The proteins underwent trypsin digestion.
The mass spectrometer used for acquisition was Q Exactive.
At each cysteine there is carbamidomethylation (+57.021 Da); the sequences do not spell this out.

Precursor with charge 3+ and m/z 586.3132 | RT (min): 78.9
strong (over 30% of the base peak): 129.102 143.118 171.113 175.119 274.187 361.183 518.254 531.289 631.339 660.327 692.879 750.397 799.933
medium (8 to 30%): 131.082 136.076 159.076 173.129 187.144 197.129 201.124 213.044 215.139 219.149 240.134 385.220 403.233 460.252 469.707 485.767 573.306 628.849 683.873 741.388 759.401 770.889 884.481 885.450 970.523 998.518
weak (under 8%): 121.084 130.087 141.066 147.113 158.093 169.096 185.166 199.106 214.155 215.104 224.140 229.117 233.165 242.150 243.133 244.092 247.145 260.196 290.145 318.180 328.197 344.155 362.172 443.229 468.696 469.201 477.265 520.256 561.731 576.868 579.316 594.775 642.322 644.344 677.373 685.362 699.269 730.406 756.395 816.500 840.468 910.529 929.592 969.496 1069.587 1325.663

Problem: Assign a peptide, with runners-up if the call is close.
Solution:
1) GTVDQVRELVEAVADR: 0.99

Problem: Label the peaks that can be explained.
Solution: {"131.082": "a2", "141.066": "b2-H2O", "143.118": "int(AV-CO)", "158.093": "y1-NH3", "159.076": "b2", "171.113": "int(AV)", "173.129": "int(TV-CO)", "175.119": "y1", "201.124": "int(TV)", "215.104": "int(VD)", "215.139": "int(EL-CO)", "229.117": "int(VE)", "240.134": "b3-H2O", "242.150": "int(AVA)", "243.133": "int(EL)", "244.092": "int(DQ)", "290.145": "y2", "344.155": "y3-NH3", "361.183": "y3", "385.220": "int(VRE)", "443.229": "b8++", "460.252": "y4", "531.289": "y5", "579.316": "y10++", "628.849": "y11++", "642.322": "y6-H2O", "660.327": "y6", "683.873": "y12-H2O++", "692.879": "y12++", "741.388": "y7-H2O", "750.397": "y13++", "756.395": "b7", "759.401": "y7", "799.933": "y14++", "885.450": "b8", "998.518": "b9"}

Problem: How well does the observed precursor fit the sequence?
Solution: The computed m/z is 586.3111; the error is therefore +3.6 ppm.

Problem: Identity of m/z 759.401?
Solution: Assignment for m/z 759.401: y7, i.e. the last 7 residues (VEAVADR), charge 1+.

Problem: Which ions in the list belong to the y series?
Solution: y1, y2, y3, y4, y5, y6, y7, y10, y11, y12, y13 and y14.

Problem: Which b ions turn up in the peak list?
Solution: b2, b7, b8 and b9.